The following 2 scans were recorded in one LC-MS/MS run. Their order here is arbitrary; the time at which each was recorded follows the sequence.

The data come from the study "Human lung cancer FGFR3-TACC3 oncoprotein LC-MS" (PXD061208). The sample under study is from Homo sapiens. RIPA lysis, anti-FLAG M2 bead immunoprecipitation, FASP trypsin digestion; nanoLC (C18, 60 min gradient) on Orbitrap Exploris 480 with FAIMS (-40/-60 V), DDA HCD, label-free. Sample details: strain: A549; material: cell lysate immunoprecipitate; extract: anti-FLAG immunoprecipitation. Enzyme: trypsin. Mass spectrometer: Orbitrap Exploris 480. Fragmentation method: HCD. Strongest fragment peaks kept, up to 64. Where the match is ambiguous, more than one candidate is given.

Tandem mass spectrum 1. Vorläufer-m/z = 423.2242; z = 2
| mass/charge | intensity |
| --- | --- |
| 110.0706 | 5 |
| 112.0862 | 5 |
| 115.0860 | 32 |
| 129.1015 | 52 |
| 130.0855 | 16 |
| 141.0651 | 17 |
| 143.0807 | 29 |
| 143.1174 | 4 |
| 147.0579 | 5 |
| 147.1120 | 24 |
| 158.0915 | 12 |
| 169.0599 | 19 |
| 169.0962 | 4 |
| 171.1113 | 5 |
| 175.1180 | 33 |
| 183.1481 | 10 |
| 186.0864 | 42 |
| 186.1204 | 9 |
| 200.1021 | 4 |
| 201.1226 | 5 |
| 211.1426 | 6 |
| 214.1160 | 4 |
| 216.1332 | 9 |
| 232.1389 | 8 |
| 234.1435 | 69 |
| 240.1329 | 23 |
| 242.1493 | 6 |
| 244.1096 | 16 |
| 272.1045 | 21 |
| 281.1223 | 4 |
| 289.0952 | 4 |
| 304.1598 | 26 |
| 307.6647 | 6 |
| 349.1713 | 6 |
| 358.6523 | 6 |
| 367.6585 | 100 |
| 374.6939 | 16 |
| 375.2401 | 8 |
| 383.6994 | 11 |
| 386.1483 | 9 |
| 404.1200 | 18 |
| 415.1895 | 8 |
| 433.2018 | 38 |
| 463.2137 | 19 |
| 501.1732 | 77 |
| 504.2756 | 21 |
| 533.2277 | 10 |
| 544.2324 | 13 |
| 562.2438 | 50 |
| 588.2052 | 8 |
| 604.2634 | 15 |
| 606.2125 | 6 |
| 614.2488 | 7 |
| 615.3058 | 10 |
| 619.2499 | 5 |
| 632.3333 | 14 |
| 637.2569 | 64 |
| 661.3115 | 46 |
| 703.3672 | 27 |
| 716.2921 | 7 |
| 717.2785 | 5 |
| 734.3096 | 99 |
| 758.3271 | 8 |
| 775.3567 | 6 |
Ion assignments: 112.0862 is imm. R-NH3, 115.0860 is a2, 143.0807 is b2, 158.0915 is y1-NH3, 175.1180 is y1, 186.1204 is a3, 214.1160 is b3, 307.6647 is y5-H2O 2+, 504.2756 is y4, 615.3058 is y5-NH3, 632.3333 is y5, 703.3672 is y6
Ranking: {"AAAQETVR": "99%"}
RT: 11.5 min

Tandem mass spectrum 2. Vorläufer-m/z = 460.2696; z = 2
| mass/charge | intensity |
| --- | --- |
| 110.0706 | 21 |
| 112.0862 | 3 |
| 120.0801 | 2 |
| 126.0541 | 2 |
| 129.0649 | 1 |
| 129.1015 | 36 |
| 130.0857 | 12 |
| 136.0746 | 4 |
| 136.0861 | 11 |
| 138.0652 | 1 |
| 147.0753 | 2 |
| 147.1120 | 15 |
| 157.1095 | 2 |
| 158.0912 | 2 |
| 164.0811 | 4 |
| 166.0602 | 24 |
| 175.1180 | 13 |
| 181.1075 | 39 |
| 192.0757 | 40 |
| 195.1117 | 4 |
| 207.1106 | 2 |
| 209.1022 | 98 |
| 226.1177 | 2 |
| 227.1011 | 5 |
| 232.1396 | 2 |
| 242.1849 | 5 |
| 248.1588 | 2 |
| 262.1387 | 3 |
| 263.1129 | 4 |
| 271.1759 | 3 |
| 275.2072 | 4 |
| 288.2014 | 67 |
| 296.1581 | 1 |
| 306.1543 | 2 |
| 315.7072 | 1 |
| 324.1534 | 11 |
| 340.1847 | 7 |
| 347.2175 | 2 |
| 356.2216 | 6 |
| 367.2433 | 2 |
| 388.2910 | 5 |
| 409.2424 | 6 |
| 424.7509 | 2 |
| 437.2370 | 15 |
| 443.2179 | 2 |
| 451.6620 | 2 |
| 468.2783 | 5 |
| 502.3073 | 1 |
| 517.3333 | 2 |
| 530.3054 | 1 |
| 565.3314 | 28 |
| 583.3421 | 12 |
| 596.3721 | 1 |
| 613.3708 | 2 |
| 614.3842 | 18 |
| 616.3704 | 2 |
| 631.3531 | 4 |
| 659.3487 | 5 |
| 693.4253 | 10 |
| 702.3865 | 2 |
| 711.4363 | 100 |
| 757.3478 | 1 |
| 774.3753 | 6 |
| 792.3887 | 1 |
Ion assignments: 110.0706 is imm. H, 129.1015 is y1-H2O, 130.0857 is y1-NH3, 147.1120 is y1, 181.1075 is a2, 195.1117 is int(PP), 209.1022 is b2, 227.1011 is int(PE), 242.1849 is int(LK), 275.2072 is y2, 306.1543 is b3, 324.1534 is int(PPE), 340.1847 is int(PEL), 347.2175 is y6-H2O 2+, 356.2216 is y6 2+, 388.2910 is y3, 424.7509 is y7 2+, 437.2370 is int(PPEL), 468.2783 is int(PELK), 517.3333 is y4, 565.3314 is int(PPELK), 596.3721 is y5-H2O, 614.3842 is y5, 693.4253 is y6-H2O, 711.4363 is y6
Ranking: {"AHPPELKK": "99%"}
RT: 12.3 min